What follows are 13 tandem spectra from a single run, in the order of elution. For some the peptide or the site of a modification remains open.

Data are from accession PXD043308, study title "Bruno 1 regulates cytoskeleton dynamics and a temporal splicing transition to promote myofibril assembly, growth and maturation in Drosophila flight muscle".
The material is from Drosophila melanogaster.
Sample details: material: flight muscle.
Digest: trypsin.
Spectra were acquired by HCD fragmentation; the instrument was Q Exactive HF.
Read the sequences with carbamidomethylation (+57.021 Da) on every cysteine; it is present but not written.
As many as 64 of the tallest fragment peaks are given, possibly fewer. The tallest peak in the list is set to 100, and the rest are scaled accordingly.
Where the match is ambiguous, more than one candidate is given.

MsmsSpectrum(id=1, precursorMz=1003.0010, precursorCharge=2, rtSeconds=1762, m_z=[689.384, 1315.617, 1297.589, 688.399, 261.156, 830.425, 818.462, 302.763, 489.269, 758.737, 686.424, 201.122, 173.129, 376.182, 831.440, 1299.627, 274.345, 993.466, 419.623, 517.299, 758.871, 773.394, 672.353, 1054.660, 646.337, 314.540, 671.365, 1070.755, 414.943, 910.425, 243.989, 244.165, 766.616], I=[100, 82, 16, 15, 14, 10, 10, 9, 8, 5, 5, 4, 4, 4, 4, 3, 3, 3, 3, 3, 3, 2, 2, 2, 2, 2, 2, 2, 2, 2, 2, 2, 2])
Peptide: unidentified

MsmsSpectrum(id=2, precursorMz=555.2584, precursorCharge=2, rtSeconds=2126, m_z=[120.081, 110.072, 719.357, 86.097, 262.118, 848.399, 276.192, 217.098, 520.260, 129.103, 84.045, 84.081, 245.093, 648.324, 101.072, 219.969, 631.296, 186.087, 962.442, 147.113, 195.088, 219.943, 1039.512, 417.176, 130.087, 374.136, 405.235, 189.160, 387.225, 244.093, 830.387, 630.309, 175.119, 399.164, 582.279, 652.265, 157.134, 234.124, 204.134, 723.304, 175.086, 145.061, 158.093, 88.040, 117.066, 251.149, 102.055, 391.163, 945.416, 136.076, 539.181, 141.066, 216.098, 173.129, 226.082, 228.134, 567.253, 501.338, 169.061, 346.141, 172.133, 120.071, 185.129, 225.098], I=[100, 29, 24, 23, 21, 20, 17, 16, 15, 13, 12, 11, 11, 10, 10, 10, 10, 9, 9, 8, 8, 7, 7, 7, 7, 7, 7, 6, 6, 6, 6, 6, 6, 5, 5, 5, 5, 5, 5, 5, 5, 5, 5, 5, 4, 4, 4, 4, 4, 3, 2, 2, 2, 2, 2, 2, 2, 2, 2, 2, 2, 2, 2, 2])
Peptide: FNEITQDDK
Confidence in the match: medium
Ion assignments: 84.045 is imm. E-H2O; 84.081 is imm. K-NH3; 86.097 is imm. L/I; 88.040 is imm. D; 101.072 is imm. Q; 102.055 is imm. E; 120.081 is imm. F; 129.103 is y1-H2O; 130.087 is y1-NH3; 147.113 is y1; 216.098 is NE-CO internal; 226.082 is NE-H2O internal; 234.124 is a2; 244.093 is NE internal; 245.093 is b2-NH3; 262.118 is b2; 374.136 is b3-NH3; 391.163 is b3; 719.357 is y6; 830.387 is y7-H2O; 848.399 is y7; 945.416 is y8-NH3; 962.442 is y8

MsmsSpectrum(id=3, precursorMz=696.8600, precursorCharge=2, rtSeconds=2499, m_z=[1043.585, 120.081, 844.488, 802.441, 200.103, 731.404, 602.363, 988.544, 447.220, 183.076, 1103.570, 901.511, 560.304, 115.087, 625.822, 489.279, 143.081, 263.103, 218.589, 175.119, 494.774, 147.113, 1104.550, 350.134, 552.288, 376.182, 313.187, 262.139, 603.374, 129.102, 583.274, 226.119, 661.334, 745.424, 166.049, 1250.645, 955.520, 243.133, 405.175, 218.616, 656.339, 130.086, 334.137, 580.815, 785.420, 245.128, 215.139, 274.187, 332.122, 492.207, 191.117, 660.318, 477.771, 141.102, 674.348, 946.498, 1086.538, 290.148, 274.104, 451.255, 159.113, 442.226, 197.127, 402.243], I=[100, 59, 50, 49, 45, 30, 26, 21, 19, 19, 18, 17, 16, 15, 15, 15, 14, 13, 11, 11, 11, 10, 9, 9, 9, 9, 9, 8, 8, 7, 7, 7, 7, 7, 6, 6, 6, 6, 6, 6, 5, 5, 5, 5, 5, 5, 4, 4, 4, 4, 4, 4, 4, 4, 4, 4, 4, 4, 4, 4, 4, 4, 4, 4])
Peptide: KM(+15.99)EQKATVAQDK
Confidence in the match: low
Ion assignments: 129.102 is y1-H2O; 130.086 is y1-NH3; 147.113 is y1; 262.139 is y2; 494.774 is y9(2+); 560.304 is y5; 661.334 is b5; 988.544 is y9

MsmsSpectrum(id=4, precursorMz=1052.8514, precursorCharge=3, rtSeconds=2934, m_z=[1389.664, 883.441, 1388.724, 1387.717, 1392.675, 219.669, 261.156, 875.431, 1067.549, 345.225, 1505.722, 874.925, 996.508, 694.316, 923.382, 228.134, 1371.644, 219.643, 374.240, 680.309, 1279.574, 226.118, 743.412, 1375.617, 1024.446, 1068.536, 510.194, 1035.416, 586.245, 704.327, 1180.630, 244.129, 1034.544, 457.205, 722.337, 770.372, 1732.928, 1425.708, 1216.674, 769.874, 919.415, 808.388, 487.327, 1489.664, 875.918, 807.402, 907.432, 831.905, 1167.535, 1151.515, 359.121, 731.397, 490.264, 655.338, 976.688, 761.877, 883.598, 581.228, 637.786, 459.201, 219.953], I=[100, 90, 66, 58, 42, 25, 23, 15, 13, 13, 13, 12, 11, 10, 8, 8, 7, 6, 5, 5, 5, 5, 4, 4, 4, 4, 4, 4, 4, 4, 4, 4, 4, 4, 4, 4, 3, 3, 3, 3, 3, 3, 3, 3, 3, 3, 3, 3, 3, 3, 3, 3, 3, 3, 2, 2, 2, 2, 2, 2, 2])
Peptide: no confident match

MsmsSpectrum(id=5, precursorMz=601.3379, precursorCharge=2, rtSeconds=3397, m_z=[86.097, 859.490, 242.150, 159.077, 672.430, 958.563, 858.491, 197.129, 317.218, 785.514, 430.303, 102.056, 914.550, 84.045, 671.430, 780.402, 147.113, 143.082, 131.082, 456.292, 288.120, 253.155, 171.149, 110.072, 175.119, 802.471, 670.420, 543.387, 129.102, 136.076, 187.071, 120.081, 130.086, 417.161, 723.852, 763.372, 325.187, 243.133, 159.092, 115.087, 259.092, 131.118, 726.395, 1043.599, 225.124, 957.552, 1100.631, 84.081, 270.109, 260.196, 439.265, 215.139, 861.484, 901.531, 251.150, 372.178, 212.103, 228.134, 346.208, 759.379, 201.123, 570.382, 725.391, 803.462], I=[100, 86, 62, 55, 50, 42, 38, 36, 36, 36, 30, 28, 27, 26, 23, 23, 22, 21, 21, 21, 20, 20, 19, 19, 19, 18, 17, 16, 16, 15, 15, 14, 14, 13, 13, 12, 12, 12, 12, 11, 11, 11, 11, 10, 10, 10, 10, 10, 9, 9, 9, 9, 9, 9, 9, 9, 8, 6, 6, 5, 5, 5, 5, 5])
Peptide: not identified

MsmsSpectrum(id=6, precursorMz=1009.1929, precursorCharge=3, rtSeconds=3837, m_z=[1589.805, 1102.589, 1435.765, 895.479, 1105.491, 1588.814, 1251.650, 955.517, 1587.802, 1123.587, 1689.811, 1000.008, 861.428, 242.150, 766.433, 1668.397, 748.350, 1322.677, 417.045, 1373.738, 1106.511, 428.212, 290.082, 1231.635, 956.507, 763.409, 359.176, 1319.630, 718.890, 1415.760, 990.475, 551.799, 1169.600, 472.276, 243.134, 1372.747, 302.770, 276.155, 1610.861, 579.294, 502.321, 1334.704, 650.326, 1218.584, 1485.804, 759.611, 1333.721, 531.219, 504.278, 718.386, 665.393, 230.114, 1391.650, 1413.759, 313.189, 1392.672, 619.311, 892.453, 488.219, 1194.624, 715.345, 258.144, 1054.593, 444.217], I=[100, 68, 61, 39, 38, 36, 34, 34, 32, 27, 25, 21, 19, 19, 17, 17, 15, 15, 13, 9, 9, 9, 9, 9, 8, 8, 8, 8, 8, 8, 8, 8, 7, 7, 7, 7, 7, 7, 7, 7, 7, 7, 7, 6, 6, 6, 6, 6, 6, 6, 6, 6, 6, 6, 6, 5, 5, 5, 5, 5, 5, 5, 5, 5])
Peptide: no peptide assigned

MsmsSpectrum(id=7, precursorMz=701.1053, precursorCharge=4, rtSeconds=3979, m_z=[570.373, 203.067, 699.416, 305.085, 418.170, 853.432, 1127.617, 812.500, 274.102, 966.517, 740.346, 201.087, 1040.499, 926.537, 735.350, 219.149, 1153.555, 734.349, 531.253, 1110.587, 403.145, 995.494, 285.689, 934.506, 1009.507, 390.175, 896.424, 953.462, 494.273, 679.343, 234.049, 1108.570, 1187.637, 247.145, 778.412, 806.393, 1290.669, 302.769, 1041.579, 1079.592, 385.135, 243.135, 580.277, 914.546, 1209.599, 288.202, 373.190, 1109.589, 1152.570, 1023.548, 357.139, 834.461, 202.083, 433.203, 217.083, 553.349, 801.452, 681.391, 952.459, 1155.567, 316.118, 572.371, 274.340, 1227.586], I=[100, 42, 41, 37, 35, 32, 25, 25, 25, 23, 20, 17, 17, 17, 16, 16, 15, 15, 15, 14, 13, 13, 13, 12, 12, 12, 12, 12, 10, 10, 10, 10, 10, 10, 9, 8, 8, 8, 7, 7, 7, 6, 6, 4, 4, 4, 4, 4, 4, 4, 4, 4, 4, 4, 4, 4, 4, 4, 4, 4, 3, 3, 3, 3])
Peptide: no peptide assigned

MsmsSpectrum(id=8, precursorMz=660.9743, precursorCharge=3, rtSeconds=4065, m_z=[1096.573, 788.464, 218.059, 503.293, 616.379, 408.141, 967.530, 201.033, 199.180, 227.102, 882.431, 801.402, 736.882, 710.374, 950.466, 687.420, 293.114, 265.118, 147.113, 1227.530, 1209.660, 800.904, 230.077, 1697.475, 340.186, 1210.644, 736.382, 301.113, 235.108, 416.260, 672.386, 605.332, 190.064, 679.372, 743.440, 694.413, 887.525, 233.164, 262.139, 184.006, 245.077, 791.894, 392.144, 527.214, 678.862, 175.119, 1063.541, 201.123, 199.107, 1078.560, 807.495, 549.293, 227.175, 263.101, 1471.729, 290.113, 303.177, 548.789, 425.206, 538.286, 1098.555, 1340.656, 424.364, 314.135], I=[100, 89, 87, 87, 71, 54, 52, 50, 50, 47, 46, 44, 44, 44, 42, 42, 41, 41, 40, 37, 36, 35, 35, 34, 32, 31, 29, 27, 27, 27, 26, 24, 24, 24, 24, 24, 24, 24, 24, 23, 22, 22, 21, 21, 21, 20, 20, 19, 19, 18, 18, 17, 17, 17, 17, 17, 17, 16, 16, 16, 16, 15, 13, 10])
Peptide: unassigned
Seems to contain ions of: NDANPATHCFVTSPELVTALSIAGR/4 at m/z 661.08, with 175.119 is y1; 230.077 is b2; 301.113 is b3; 303.177 is y3; 416.260 is y4; 503.293 is y5; 616.379 is y6; 788.464 is y8; 887.525 is y9

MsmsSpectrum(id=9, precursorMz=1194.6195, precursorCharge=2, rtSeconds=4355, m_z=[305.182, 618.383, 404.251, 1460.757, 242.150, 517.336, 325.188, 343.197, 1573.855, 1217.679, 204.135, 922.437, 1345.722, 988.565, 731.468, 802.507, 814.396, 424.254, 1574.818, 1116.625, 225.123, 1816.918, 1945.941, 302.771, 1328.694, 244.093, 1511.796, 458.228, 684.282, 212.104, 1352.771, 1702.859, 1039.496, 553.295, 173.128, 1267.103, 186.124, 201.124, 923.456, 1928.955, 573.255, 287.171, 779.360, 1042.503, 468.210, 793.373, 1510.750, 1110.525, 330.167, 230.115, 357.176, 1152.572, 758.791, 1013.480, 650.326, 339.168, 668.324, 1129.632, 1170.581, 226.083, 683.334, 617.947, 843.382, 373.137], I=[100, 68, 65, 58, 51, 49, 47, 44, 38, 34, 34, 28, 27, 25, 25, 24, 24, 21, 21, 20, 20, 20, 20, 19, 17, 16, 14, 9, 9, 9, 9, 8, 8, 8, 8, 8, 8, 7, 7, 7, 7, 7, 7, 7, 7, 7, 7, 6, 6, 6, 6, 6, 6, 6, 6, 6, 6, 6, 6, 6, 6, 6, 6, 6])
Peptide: unidentified

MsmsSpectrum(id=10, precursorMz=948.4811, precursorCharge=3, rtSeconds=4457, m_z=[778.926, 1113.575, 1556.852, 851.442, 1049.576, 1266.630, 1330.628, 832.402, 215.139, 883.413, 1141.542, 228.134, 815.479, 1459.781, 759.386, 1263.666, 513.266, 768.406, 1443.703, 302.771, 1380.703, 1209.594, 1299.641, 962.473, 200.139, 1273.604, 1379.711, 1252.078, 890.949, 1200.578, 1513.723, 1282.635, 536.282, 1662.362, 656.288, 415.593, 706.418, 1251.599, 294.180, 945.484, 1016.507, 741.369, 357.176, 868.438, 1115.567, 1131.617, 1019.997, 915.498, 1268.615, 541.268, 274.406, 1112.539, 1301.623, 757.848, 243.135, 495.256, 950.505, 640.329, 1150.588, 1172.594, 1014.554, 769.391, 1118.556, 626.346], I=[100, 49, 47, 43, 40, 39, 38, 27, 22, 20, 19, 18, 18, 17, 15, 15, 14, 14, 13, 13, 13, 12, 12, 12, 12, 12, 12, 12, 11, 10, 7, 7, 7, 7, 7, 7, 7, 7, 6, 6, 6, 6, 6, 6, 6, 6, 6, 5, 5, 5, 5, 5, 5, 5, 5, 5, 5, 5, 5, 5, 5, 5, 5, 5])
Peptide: unassigned

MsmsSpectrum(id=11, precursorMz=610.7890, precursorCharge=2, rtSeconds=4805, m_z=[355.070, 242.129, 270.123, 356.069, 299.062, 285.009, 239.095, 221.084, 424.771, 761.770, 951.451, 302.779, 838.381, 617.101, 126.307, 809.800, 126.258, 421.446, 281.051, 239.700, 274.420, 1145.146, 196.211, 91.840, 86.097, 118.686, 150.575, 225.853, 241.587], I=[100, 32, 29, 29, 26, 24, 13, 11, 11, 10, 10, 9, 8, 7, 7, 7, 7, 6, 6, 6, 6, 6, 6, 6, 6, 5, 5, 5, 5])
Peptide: LPDGWYQGER
Confidence in the match: low
Ion assignments: 86.097 is imm. L/I; 838.381 is y6

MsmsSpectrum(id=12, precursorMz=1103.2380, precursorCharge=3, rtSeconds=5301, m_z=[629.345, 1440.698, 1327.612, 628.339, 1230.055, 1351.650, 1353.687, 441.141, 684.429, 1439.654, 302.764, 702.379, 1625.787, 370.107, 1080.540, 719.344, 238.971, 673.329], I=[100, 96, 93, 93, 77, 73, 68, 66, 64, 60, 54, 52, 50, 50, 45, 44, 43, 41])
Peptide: unassigned

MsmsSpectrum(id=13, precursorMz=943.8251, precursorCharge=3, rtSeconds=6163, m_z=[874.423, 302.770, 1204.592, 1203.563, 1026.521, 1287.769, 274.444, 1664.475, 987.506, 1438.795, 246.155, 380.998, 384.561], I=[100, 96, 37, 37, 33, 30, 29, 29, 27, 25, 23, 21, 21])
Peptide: VVGSAANEQVAVQFLLSEIGDIIDDAR
Confidence in the match: low
Ion assignments: 246.155 is y2; 874.423 is y8; 987.506 is y9; 1026.521 is b11